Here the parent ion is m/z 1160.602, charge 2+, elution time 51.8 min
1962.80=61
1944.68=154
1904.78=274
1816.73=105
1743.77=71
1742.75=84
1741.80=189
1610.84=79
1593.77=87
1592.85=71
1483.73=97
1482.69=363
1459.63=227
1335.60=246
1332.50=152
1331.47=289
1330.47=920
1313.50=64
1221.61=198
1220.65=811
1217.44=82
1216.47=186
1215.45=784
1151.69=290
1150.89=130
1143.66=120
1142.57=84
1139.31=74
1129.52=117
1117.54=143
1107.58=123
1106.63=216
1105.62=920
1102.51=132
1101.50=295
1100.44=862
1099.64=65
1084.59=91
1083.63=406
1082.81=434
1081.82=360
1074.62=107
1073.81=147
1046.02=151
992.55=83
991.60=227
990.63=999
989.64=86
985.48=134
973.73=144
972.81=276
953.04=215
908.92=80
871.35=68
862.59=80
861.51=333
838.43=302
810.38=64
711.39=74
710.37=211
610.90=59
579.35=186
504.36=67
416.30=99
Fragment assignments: y2 at 504.36 | y3 at 861.51 | y4 at 990.63 | y5 at 1105.62 | y6 at 1220.65 | y6^2 at 610.90 | y7 at 1335.60 | y8 at 1482.69 | y9 at 1610.84 | y10 at 1741.80 | y10^2 at 871.35 | y11 at 1904.78 | y11^2 at 953.04 | b1 at 416.30 | b2 at 579.35 | b3 at 710.37 | b4 at 838.43 | b5 at 985.48 | b6 at 1100.44 | b7 at 1215.45 | b8 at 1330.47 | b9 at 1459.63 | b10 at 1816.73 | b10^2 at 908.92 | y9-18 at 1592.85 | y9-17 at 1593.77 | b8-17 at 1313.50 | a4 at 810.38 | precursor-18^2 at 1151.69 | b3+i at 711.39 | y3+i at 862.59 | y4+i at 991.60 | b6+i at 1101.50 | y5+i at 1106.63 | b7+i at 1216.47 | y6+i at 1221.61 | b8+i at 1331.47 | y8+i at 1483.73 | y10+i at 1742.75
Peptide: [TMT6plex]-WYMQFDDDEK[TMT6plex]QK[TMT6plex]
Certainty: 99%
Not ruled out: none found
Modifications: a TMT 6/10/11-plex tag on the N-terminus, a TMT 6/10/11-plex tag on K10 and a TMT 6/10/11-plex tag on K12
Molecular formula: C97[13C]12H161N20[15N]3O30S
Explained intensity: 74%
Source protein: AP-2 complex subunit sigma (Ap2s1, P62743)
Position in protein: 19-30
Measured neutral mass: 2319.189 Da

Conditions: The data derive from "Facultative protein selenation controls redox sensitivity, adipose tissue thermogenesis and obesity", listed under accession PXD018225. The origin of the sample is Mus musculus. Protein digestion was performed with trypsin. Instrument = LTQ Orbitrap Velos; fragmentation = CID. Fragment masses are of low resolution, good to about 0.5 m/z.